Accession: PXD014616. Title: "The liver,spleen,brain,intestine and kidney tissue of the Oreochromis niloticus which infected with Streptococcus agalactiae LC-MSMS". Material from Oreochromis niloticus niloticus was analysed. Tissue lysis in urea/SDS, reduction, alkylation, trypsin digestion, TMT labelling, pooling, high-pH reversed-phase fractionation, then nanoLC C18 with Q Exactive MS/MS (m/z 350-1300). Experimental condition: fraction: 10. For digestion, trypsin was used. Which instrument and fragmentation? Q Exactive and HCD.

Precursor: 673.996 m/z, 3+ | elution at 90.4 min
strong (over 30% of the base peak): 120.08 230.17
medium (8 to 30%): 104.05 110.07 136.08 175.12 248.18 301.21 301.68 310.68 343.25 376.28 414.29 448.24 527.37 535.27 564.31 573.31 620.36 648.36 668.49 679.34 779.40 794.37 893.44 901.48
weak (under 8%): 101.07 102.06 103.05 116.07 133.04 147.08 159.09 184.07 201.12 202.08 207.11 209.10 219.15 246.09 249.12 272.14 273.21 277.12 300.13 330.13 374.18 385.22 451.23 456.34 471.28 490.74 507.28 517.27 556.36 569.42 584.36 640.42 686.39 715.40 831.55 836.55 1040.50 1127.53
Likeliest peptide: (+229.16)-AM(+15.99)SIMNSFVN(+0.98)DIFER
Assignment confidence: moderate
Next best: (+229.16)-AM(+15.99)SIMNSFVN(+0.98)DLFER [very weak]
Leucine and isoleucine cannot be told apart here.
Fragment annotation, taking the likeliest candidate: 120.08 immonium F, 230.17 tag ion, 175.12 y1+, 648.36 b4+, 893.44 b6+, 564.31 y4+, 104.05 immonium M, 794.37 y6+, 535.27 b3+, 679.34 y5+, 301.21 b1+, 779.40 b5+, 448.24 b2+, 620.36 a4+, 451.23 y3+, 202.08 NS internal, 584.36 b4-CH4SO+, 517.27 b3-H2O+, 471.28 b3-CH4SO+, 1040.50 y8+, 201.12 SI internal, 330.13 VN(+0.98)D internal, 102.06 immonium E, 249.12 FE-CO internal, 184.07 NS-H2O internal, 246.09 MN internal, 507.28 a3+, 715.40 b5-CH4SO+, 277.12 FE internal, 1127.53 b8+, 273.21 a1+